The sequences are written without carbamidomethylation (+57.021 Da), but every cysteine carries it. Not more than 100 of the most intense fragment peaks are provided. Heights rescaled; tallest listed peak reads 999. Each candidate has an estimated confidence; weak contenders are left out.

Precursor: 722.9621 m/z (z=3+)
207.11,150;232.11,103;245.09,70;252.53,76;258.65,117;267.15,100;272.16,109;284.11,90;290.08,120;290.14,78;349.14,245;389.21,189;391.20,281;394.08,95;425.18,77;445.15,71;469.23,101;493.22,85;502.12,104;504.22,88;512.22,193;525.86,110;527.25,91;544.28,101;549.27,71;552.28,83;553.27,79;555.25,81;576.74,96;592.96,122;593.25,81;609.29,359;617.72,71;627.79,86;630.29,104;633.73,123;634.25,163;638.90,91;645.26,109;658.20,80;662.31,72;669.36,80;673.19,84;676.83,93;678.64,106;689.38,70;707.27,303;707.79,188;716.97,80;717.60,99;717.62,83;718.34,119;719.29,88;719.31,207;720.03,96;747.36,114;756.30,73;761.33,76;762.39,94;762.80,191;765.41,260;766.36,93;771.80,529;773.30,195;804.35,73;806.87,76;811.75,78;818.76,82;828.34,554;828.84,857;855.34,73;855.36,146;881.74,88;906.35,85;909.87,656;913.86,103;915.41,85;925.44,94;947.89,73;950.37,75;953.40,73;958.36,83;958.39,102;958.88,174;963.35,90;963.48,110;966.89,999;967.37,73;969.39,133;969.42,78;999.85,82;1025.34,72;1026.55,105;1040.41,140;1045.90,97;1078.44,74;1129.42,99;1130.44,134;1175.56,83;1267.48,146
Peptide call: SFNYIEFHCNMDGYVDR (99%)
Molecular formula: C95H131N25O30S2
Theoretical neutral mass: 2165.8935 Da
Error: -13.4 ppm
Explained intensity: 46%
Bond coverage: 14 of 16
Neutral mass: 2165.864 Da
Stretches of unproven order: M11-D12, D16-R17
Explained peaks:
- y15++, 966.89
- y13++ 13C, 828.84
- y14++, 909.87
- y13++, 828.34
- y12++, 771.80
- y5, 609.29
- y11++, 707.27
- internal NYI, 391.20
- b3, 349.14
- b4, 512.22
- y12-H2O++, 762.80
- y3, 389.21
- a2, 207.11
- y7, 855.36
- y16++, 1040.41
- y10++, 633.73
- y15-NH3++, 958.39
- y9, 1129.42
- y4, 552.28
- p-H2O+++, 716.97
- y8, 969.42
- y2, 290.14
- internal FNY, 425.18

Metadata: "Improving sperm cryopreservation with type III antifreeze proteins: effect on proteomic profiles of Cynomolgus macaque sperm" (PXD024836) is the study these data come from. The sample: organism: Macaca fascicularis; material: sperm. The proteins had been digested by trypsin. The mass spectrometer used for acquisition was timsTOF Pro.